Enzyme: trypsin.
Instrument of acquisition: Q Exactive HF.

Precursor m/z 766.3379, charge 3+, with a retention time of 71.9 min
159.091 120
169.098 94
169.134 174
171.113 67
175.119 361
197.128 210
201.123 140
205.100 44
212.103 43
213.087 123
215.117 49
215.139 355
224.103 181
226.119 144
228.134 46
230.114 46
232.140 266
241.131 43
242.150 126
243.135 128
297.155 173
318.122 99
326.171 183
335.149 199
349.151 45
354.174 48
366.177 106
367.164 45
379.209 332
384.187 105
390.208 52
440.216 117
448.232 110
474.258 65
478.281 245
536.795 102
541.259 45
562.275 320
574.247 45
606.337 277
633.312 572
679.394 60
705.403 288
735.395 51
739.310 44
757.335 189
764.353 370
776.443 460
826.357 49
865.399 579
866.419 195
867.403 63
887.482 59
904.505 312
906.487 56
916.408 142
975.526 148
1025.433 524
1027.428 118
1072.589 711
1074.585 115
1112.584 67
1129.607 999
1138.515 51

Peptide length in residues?
The peptide is 19 residues long.

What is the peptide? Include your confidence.
ELPVENTTDC(cam)LC(cam)TMANIC(cam)R [99%]

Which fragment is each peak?
175.119	y1
215.139	a2
243.135	b2
318.122	y2-NH3
326.171	internal-PVE
335.149	y2
440.216	internal-PVEN
448.232	y3
541.259	internal-PVENT
562.275	y4
633.312	y5
764.353	y6
865.399	y7
866.419	b8-H2O
867.403	b8-NH3
1025.433	y8
1138.515	y9

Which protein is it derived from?
CYRIA/CYRIB Rac1 binding domain-containing protein (DPMN_083434, A0A9D3Y9B9), residues 218 to 236.

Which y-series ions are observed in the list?
y1, y2, y3, y4, y5, y6, y7, y8 and y9.

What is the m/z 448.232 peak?
The peak at m/z 448.232 comes from y3, that is, the last 3 residues (ICR), charge 1+.